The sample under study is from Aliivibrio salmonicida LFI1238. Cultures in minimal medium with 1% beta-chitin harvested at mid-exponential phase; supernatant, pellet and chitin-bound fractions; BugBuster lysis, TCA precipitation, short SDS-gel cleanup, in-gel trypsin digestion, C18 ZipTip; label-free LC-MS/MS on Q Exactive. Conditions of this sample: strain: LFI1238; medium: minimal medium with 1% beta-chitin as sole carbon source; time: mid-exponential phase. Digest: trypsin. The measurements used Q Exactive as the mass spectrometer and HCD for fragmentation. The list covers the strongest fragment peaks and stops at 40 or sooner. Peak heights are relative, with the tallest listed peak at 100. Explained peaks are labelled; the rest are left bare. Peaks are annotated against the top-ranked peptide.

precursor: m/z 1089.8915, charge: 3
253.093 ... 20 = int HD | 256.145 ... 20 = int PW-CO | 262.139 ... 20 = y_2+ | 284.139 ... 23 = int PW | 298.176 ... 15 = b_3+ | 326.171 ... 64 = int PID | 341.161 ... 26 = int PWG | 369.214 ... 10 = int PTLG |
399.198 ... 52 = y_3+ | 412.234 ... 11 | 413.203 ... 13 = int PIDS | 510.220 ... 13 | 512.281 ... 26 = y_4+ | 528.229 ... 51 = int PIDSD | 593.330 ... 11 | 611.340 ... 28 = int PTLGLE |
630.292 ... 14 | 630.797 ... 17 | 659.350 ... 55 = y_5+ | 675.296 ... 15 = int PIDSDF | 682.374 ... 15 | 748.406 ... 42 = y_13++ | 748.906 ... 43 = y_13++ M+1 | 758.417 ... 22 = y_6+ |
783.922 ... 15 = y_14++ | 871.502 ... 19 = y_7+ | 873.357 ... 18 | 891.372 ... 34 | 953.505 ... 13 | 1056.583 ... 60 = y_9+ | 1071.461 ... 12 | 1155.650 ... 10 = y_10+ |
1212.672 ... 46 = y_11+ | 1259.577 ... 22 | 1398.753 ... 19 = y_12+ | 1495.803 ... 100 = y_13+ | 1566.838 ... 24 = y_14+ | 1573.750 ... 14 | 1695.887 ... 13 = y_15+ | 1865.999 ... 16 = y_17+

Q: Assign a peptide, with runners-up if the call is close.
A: SLPIDSDFSEPTLGLEAPWGVGQLVFIHDK
Est. probability: 0.99